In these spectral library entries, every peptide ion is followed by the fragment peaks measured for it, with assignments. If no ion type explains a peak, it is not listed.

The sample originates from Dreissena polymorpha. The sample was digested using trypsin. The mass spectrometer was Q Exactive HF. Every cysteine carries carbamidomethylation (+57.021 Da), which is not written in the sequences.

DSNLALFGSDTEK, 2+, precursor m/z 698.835
120.0810	43	Imm-F
129.1023	48	y1-18
130.0868	16	y1-17
147.1130	31	y1
175.0719	16	a2
200.1388	17	NL-28 internal
202.0812	17	SN internal
203.0663	20	b2
228.1340	18	NL internal
289.1131	13	a3
299.0983	30	b3-18
317.1091	67	b3
377.2057	31	y3
402.1976	13	a4
407.1559	13	FGSD internal
430.1917	37	b4
484.2021	17	b5-17
492.2281	15	y4
501.2274	20	b5
579.2636	15	y5
636.2831	79	y6
783.3504	100	y7
896.4348	76	y8
967.4731	86	y9
1080.5551	13	y10
Confidence in the match: 99%